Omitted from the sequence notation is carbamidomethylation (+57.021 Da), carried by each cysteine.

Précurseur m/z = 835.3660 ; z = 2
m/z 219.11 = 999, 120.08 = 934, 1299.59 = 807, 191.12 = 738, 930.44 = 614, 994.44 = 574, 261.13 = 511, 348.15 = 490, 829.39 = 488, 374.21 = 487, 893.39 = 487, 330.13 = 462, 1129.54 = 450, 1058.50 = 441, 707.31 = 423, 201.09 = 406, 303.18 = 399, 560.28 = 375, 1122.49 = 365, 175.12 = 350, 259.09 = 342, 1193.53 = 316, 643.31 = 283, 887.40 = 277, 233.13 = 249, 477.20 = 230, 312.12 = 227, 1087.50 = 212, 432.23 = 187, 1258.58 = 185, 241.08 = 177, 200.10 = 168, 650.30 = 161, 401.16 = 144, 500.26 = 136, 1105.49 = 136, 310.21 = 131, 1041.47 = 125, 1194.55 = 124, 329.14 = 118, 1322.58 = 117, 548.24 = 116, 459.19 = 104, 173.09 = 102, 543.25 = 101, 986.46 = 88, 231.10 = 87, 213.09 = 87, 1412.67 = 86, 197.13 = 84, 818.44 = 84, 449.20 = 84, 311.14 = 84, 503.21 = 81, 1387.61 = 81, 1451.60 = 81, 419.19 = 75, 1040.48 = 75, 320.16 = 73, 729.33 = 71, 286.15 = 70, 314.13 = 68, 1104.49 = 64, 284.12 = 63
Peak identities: F immonium 120.08 | internal-AE-CO 173.09 | y1 175.12 | a2 191.12 | internal-AQ 200.10 | internal-AE 201.09 | b2 219.11 | internal-EE-CO 231.10 | internal-EE-H2O 241.08 | internal-EE 259.09 | y2-NH3 286.15 | y2 303.18 | internal-EAQ-H2O 311.14 | internal-AEE-H2O 312.12 | a3 320.16 | internal-EAQ 329.14 | internal-AEE 330.13 | b3 348.15 | internal-AEEA 401.16 | a4 449.20 | b4-H2O 459.19 | b4 477.20 | y4-NH3 543.25 | b5 548.24 | y4 560.28 | y5-CH4SO 643.31 | y5 707.31 | y6-CH4SO 829.39 | y6 893.39 | y7-CH4SO 930.44 | y7 994.44 | y8-CH4SO 1058.50 | y8-H2O 1104.49 | y8 1122.49 | y9-CH4SO 1129.54 | y9 1193.53 | y10-CH4SO 1258.58 | y10 1322.58 | y11-CH4SO 1387.61 | y11 1451.60
Assignment: FAEEAQTWM(+15.99)QEQR
Chance of being right: 99%
Elemental formula: C71H104N20O25S | Theoretical neutral mass: 1668.7202 Da | Precursor mass error: -1.7 ppm | Backbone bonds with an ion: 10 of 12 | Measured neutral mass: 1668.717 Da

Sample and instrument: Digest: trypsin. How were the spectra acquired? On Q Exactive, using HCD.